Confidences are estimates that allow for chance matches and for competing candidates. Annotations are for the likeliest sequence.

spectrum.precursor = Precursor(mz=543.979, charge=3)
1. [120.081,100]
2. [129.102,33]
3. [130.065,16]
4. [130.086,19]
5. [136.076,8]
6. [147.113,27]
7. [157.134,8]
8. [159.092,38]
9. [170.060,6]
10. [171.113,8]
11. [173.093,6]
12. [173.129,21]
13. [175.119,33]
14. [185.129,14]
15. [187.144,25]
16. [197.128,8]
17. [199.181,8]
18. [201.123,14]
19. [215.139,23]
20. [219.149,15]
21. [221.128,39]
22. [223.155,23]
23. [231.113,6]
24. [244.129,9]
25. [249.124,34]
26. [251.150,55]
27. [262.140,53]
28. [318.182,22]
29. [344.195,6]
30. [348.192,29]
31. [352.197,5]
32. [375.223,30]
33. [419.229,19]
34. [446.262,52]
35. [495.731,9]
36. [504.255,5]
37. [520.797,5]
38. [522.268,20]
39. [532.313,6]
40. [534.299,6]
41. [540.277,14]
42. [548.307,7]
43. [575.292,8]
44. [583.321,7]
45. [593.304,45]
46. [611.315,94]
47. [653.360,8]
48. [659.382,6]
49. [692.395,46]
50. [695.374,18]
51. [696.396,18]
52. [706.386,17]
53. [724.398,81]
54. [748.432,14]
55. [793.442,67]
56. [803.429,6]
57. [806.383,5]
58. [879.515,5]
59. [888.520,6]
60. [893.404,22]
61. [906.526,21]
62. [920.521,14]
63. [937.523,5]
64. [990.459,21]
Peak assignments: 147.113 (y1), 262.140 (y2), 375.223 (y3), 446.262 (y4), 692.395 (y6), 793.442 (y7), 906.526 (y8), 251.150 (b2), 352.197 (b3), 540.277 (b5), 611.315 (b6), 724.398 (b7), 129.102 (y1-H2O), 130.086 (y1-NH3), 244.129 (y2-H2O), 888.520 (y8-H2O), 522.268 (b5-H2O), 593.304 (b6-H2O), 706.386 (b7-H2O), 920.521 (b9-H2O), 534.299 (b10-H2O²⁺), 223.155 (a2), 583.321 (a6), 157.134 (internal-AL-CO), 171.113 (internal-VA), 185.129 (internal-AL), 187.144 (internal-LT-CO), 197.128 (internal-LT-H2O), 215.139 (internal-LT), 221.128 (internal-TF-CO), 231.113 (internal-TF-H2O), 249.124 (internal-TF), 318.182 (internal-FVA), 348.192 (internal-TFV), 419.229 (internal-TFVA), 120.081 (immonium F)
Candidates:
#1 HLTTSALLTFVAIDK: near certain
Chemical formula: C75H124N18O22
Monoisotopic mass: 1628.9138 Da
Share of listed intensity explained: 76%
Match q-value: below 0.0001
Precursor neutral mass: 1628.915 Da
Order not shown by the fragments: H1-L2, T4-S5, F10-V11

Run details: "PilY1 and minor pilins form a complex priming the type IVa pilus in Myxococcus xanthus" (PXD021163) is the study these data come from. The sample was obtained from Myxococcus xanthus DK 1622. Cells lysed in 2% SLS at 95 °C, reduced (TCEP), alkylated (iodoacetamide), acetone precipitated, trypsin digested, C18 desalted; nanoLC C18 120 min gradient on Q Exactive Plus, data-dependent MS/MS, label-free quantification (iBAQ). Proteins were digested with trypsin.